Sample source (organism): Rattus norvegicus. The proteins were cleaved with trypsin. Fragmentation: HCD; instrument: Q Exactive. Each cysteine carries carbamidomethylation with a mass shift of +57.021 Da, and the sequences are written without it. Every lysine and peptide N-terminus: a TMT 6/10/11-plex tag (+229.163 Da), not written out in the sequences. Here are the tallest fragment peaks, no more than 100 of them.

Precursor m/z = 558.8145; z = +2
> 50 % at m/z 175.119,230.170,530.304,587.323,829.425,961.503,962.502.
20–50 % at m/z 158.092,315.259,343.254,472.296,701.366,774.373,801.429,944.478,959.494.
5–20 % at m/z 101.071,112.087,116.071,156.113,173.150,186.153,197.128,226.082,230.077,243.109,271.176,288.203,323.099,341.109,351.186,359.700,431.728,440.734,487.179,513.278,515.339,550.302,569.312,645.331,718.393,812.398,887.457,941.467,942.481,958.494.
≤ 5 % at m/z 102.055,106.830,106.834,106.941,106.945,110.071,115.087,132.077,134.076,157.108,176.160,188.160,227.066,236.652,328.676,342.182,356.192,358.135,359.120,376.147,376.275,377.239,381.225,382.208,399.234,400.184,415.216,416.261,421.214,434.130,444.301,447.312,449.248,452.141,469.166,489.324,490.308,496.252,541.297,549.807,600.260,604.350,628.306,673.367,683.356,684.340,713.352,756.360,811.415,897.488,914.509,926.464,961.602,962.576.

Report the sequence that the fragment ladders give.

For precursor m/z 558.8145 and charge 2+: neutral mass 1115.614 Da.

y ladder from the C-terminus, baseline water + proton = 19.018:
y1 175.119: +156.101 = R
y2 288.203: +113.084 = L/I
y3 416.261: +128.058 = Q
y4 530.304: +114.043 = N
y5 645.331: +115.027 = D
y6 774.373: +129.042 = E
Remaining mass between the last y ion and MH+: 342.25 = L/I with the terminal +229.16

b series, read from the N-terminus, beginning at a proton (1.007):
b1 343.254: +342.247 = L/I with the terminal +229.16
b2 472.296: +129.042 = E
b3 587.323: +115.027 = D
b4 701.366: +114.043 = N
b5 829.425: +128.059 = Q
Difference between MH+ less water and the last b ion: 269.19 = a gap that could be L/I + R

The peptide in the match is IEDNQIR, at 1115.614 Da by calculation. Telling L from I takes more than these masses.

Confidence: near certain
Ion assignments: y4 530.304, y1 175.119, b3 587.323, tag ion 230.170, b5 829.425, b4 701.366, b1 343.254, b2 472.296, y6 774.373, a1 315.259, a5 801.429, y1-17 158.092, y5 645.331, y2-17 271.176, y4-17 513.278, NQ internal 243.109, imm Q 101.071, y2 288.203, imm R-17 112.087, DN internal 230.077, b5-17 812.398, EDN-18 internal 341.109, precursor-17^2 550.302, EDNQ internal 487.179, b3-18 569.312, a4 673.367, DNQ internal 358.135, precursor-18^2 549.807, y3 416.261, a2 444.301, NQI internal 356.192, b5-18 811.415, y1-18 157.108, b4-17 684.340, y3-17 399.234, EDN internal 359.120, y5-17 628.306, y6-18 756.360, imm E 102.055, b4-18 683.356